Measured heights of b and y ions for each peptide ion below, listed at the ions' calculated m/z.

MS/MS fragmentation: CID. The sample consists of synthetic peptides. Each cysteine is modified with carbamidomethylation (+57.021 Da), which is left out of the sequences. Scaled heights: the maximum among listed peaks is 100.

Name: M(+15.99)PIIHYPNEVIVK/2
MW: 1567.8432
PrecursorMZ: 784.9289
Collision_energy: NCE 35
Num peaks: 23
245.095 6 b(2)
246.181 6 y(2)
358.180 19 b(3)
359.265 8 y(3)
458.334 11 y(4)
471.264 19 b(4)
549.801 28 y(9)++
556.266 28 b(9)++
605.800 42 b(10)++
606.343 33 y(10)++
608.323 22 b(5)
662.885 47 y(11)++
711.876 22 b(12)++
771.386 25 b(6)
798.472 58 y(7)
961.535 75 y(8)
1098.594 100 y(9)
1111.524 14 b(9)
1210.593 22 b(10)
1211.678 56 y(10)
1323.677 25 b(11)
1324.762 17 y(11)
1422.745 14 b(12)

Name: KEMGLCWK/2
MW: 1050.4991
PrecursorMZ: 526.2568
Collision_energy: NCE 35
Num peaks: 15
223.607 1 b(4)++
258.145 5 b(2)
333.192 8 y(2)
389.185 9 b(3)
397.688 1 y(6)++
446.207 1 b(4)
462.209 2 y(7)++
493.223 14 y(3)
559.291 6 b(5)
606.307 4 y(4)
663.328 28 y(5)
719.321 9 b(6)
794.369 83 y(6)
905.401 24 b(7)
923.411 100 y(7)

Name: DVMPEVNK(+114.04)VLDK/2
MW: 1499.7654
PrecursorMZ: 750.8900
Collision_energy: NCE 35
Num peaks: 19
215.103 1 b(2)
262.140 2 y(2)
346.143 2 b(3)
375.224 3 y(3)
474.292 2 y(4)
578.322 100 y(9)++
643.842 37 y(10)++
671.307 2 b(6)
693.376 6 y(11)++
716.430 3 y(5)
830.473 6 y(6)
929.541 4 y(7)
1027.488 1 b(8)
1058.584 2 y(8)
1126.556 2 b(9)
1155.637 29 y(9)
1239.640 2 b(10)
1286.677 1 y(10)
1354.667 2 b(11)

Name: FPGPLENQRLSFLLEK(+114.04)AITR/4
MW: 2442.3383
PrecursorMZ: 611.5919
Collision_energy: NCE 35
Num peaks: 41
175.119 2 y(1)
245.128 4 b(2)
276.167 17 y(2)
302.150 2 b(3)
315.522 2 y(7)+++
351.716 19 y(5)++
389.251 30 y(3)
416.238 6 y(6)++
460.288 64 y(4)
472.780 13 y(7)++
512.287 1 b(5)
520.270 3 b(9)++
529.322 2 y(8)++
563.665 2 y(13)+++
576.812 2 b(10)++
601.679 2 y(14)+++
602.856 2 y(9)++
620.328 6 b(11)++
641.329 2 b(6)
644.694 3 y(15)+++
646.372 1 y(10)++
662.027 14 b(16)+++
682.388 6 y(16)+++
685.706 3 b(17)+++
693.862 15 b(12)++
702.426 22 y(5)
714.739 37 y(17)+++
723.400 4 b(18)+++
733.746 100 y(18)+++
750.404 35 b(13)++
757.083 9 b(19)+++
766.097 14 y(19)+++
780.965 1 y(12)++
806.946 28 b(14)++
831.468 19 y(6)
871.467 29 b(15)++
902.015 2 y(14)++
944.552 6 y(7)
966.537 1 y(15)++
992.536 4 b(16)++
1028.055 1 b(17)++

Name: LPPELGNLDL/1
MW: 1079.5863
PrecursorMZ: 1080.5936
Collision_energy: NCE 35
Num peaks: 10
437.239 12 b(4)
550.324 23 b(5)
607.345 10 b(6)
644.361 18 y(6)
721.388 38 b(7)
773.404 4 y(7)
834.472 65 b(8)
870.457 87 y(8)
949.499 100 b(9)
967.509 81 y(9)

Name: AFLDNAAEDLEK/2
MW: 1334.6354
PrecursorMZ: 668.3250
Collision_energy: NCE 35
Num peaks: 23
219.113 20 b(2)
276.155 15 y(2)
332.197 14 b(3)
388.195 2 y(7)++
389.239 18 y(3)
445.217 6 y(8)++
447.224 14 b(4)
502.730 6 y(9)++
504.266 43 y(4)
559.272 70 y(10)++
561.267 20 b(5)
632.304 42 b(6)
633.309 59 y(5)
703.341 10 b(7)
704.346 100 y(6)
775.383 41 y(7)
832.384 17 b(8)
889.426 42 y(8)
947.411 17 b(9)
1004.453 84 y(9)
1060.495 20 b(10)
1117.537 73 y(10)
1189.537 23 b(11)

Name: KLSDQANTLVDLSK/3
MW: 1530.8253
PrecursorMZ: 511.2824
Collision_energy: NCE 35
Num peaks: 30
234.145 9 y(2)
242.186 3 b(2)
281.166 3 y(5)++
286.656 3 b(5)++
322.174 12 b(6)++
337.708 12 y(6)++
347.229 12 y(3)
379.196 30 b(7)++
388.232 12 y(7)++
429.719 48 b(8)++
444.245 15 b(4)
445.253 21 y(8)++
462.256 27 y(4)
480.772 3 y(9)++
486.261 61 b(9)++
535.796 12 b(10)++
544.801 6 y(10)++
561.324 100 y(5)
572.304 15 b(5)
593.309 6 b(11)++
643.341 18 b(6)
645.830 9 y(12)++
649.851 9 b(12)++
674.408 30 y(6)
693.367 33 b(13)++
702.372 3 y(13)++
757.384 18 b(7)
775.456 15 y(7)
858.432 15 b(8)
889.499 6 y(8)

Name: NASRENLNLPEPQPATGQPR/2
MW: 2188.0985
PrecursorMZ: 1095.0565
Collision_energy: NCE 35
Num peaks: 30
429.220 3 b(4)
457.252 4 y(4)
540.775 2 y(10)++
558.263 10 b(5)
629.337 1 y(6)
672.306 4 b(6)
726.389 15 y(7)
759.407 1 y(14)++
785.390 3 b(7)
854.448 2 y(8)
880.950 2 y(16)++
899.433 13 b(8)
951.501 100 y(9)
959.474 3 b(18)++
1002.516 8 y(18)++
1012.517 21 b(9)
1038.035 5 y(19)++
1080.543 5 y(10)
1109.570 3 b(10)
1177.596 45 y(11)
1238.612 71 b(11)
1290.680 10 y(12)
1335.665 2 b(12)
1404.723 8 y(13)
1463.724 13 b(13)
1517.807 3 y(14)
1631.850 8 y(15)
1760.893 2 y(16)
1789.883 2 b(17)
1917.941 4 b(18)